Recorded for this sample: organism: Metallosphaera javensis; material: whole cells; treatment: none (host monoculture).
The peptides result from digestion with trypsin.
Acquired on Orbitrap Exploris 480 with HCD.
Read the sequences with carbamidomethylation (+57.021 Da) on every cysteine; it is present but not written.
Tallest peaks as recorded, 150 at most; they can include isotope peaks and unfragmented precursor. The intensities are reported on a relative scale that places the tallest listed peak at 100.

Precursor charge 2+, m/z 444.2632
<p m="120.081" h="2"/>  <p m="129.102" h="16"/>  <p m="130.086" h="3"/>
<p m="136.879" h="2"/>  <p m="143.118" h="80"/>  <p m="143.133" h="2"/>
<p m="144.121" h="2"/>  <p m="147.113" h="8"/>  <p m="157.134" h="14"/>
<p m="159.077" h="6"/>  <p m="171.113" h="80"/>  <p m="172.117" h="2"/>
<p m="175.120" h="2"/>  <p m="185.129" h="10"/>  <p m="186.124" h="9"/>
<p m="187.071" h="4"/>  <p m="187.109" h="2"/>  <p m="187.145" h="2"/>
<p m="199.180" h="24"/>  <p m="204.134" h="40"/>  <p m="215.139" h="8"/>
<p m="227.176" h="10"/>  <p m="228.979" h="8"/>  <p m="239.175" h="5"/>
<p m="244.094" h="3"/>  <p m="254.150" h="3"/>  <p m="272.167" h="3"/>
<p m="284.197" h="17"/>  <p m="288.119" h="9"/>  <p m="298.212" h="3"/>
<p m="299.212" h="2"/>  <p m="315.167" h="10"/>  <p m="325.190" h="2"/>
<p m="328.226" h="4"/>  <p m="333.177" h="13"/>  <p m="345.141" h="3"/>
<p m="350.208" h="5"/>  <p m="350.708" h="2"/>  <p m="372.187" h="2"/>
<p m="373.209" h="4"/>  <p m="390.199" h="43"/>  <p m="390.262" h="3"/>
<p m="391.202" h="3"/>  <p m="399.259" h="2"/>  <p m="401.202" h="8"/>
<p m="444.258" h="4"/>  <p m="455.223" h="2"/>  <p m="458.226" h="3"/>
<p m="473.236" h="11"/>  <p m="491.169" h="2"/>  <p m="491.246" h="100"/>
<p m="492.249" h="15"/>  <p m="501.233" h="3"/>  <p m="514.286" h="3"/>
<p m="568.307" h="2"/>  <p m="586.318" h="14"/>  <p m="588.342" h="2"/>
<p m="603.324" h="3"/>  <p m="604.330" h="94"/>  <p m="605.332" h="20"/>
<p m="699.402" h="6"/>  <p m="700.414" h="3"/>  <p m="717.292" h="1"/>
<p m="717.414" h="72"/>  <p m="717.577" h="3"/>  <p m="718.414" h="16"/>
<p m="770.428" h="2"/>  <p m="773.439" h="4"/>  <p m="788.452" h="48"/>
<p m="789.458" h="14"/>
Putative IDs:
#1 VAILTGEGK (99%)
Error: -0.6 ppm; Matched intensity: 92%; Bonds covered: 8 of 8; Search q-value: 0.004; Observed mass: 886.512 Da; Stretches of unproven order: none
Interpreted peaks: y1-H2O (129.102); y1-NH3 (130.086); a2 (143.118); a2 isotope (144.121); y1 (147.113); int. AI-CO (157.134); int. TG (159.077); b2 (171.113); b2 isotope (172.117); int. AI (185.129); y2-H2O (186.124); int. GE (187.071); y2-NH3 (187.109); int. LT-CO (187.145); int. IL-CO (199.180); y2 (204.134); int. LT (215.139); int. IL (227.176); int. GEG (244.094); b3 (284.197); int. TGE (288.119); int. AIL (298.212); y3-H2O (315.167); int. ILT (328.226); y3 (333.177); int. TGEG (345.141); y7-H2O++ (350.208); y7-H2O++ isotope (350.708); y4-H2O (372.187); y4 (390.199); y4 isotope (391.202); int. AILT (399.259); int. LTGE (401.202); y5-H2O (473.236); y5 (491.246); y5 isotope (492.249); y6-H2O (586.318); y6 (604.330); y6 isotope (605.332); y7-H2O (699.402); y7 (717.414); y7 isotope (718.414); y8 (788.452); y8 isotope (789.458)